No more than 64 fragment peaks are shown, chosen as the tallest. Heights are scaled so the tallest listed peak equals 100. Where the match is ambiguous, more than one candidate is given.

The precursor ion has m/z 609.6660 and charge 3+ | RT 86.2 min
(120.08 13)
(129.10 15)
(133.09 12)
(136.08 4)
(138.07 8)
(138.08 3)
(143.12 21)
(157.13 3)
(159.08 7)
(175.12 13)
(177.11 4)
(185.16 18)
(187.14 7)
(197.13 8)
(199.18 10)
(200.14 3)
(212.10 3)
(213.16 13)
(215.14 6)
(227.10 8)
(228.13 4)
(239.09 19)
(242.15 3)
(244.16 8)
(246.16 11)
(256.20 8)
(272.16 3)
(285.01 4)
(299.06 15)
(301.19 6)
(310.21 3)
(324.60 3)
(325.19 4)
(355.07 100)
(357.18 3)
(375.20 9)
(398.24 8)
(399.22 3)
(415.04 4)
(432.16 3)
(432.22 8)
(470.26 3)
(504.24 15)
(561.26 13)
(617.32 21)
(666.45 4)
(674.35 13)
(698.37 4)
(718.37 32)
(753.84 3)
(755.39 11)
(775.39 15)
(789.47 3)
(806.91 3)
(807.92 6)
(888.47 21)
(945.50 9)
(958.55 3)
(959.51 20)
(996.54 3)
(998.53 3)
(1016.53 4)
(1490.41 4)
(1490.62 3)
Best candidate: VLE[Carbamidomethyl]LGDAIAGLTLEEAR
Match probability: 60%
Interpreted peaks:
- y(1), 175.12
- a(2), 185.16
- b(2), 213.16
- int IAG, 242.15
- y(2), 246.16
- int GLT, 272.16
- int E[Carbamidomethyl]LG, 357.18
- y(3), 375.20
- b(3), 399.22
- int LE[Carbamidomethyl]LG, 470.26
- y(4), 504.24
- y(5), 617.32
- y(6), 718.37
- b(7), 755.39
- y(15)++, 807.92
- y(8), 888.47
- y(9), 959.51

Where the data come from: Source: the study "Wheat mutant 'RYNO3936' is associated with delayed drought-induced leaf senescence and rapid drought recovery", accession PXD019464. Sample organism: Triticum aestivum. Experimental condition: material: leaf. Proteolytic enzyme: trypsin. Source instrument: Orbitrap Fusion.